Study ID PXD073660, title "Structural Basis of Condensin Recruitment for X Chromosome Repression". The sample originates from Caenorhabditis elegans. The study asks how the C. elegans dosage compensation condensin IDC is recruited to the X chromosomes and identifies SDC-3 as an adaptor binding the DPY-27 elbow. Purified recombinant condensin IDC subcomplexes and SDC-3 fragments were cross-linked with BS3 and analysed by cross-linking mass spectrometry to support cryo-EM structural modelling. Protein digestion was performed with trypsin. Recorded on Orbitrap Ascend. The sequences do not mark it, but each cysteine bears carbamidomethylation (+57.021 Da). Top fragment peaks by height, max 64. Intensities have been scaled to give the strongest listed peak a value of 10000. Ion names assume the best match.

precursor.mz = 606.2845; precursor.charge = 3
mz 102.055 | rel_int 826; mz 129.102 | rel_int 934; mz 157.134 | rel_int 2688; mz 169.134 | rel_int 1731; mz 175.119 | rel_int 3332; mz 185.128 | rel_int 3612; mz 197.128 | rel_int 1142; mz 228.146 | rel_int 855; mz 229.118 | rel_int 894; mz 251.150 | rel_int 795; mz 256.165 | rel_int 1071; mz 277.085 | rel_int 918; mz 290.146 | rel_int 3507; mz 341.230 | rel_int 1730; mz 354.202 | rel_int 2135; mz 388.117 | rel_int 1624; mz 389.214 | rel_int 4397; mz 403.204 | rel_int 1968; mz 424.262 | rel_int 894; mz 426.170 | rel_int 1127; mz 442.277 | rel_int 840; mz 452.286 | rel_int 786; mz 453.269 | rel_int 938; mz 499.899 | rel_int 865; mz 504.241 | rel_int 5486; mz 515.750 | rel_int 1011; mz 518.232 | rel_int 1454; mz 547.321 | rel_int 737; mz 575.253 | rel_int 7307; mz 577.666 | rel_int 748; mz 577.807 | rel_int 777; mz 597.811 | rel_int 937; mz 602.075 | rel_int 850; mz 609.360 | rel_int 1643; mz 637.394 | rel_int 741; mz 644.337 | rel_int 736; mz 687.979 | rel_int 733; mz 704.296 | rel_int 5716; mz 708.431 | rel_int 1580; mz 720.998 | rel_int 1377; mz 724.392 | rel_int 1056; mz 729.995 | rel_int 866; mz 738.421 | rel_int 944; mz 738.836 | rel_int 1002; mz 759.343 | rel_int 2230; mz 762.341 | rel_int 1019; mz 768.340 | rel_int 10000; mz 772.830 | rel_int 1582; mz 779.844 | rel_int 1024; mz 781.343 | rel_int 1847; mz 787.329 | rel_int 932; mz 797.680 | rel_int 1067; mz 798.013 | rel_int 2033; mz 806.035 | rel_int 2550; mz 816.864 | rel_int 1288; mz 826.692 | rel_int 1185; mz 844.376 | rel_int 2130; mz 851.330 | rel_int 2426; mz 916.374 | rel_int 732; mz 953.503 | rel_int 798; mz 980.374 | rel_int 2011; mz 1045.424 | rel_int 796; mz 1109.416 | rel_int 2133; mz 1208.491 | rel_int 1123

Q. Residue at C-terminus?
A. Arginine, symbol R.

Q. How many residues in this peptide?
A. It contains 16 residues.

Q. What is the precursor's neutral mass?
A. Applying (m/z − 1.00728) × 3 yields 1815.832 Da.

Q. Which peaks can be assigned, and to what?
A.
imm E 102.06
y(1)+ 175.12
y(3)+ 403.20
y(7)++ 426.17
y(4)+ 518.23
y(5)+ 575.25
b(6)+ 609.36
y(6)+ 704.30
b(7)+ 708.43
y(7)-CH4SO+ 787.33
y(7)+ 851.33
y(8)-CH4SO+ 916.37
y(8)+ 980.37
y(9)-CH4SO+ 1045.42
y(9)+ 1109.42
y(10)+ 1208.49

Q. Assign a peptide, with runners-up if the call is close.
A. [Dimethyl]-LAAPVEVEEM[Oxidation]EGDNNR, probability 90%